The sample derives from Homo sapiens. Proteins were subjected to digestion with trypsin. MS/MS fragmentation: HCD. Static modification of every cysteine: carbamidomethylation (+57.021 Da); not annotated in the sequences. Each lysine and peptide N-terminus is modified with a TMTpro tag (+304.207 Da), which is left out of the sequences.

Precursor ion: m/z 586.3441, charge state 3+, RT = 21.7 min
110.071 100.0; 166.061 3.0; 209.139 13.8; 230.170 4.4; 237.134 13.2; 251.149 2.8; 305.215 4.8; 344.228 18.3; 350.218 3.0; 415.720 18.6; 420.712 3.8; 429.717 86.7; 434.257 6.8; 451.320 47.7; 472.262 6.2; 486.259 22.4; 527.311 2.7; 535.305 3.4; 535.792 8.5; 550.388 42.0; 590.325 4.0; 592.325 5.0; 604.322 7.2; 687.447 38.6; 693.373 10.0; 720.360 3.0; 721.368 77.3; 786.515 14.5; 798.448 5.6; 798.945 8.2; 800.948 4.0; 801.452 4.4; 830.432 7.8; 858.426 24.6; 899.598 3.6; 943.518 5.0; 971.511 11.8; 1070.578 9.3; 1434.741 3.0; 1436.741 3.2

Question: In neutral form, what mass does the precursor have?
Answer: 1756.010 Da; that is (m/z − 1.00728) times 3.

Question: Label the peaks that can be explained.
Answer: 110.07 -> immonium H, 209.14 -> internal-VH-CO, 237.13 -> internal-VH, 251.15 -> internal-HL, 305.22 -> cleaved tag, 344.23 -> y3^2, 350.22 -> internal-HLV, 420.71 -> b5-H2O^2, 429.72 -> b5^2, 434.26 -> b1, 451.32 -> y1, 486.26 -> b6^2, 535.31 -> b2, 535.79 -> b7^2, 550.39 -> y2, 592.33 -> b3, 604.32 -> b8^2, 687.45 -> y3, 693.37 -> a4, 721.37 -> b4, 786.52 -> y4, 830.43 -> a5, 858.43 -> b5, 899.60 -> y5, 943.52 -> a6, 971.51 -> b6, 1070.58 -> b7

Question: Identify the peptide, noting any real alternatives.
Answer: ETGEHLVHVK
Est. probability: 99%
Could also be: none

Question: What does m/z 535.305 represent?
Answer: Assignment for m/z 535.305: b2, i.e. the first 2 residues (ET), charge 1+.

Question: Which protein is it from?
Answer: Filamin-A (FLNA, P21333), residues 2015 to 2024.

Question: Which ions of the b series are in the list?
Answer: b1, b2, b3, b4, b5, b6, b7 and b8.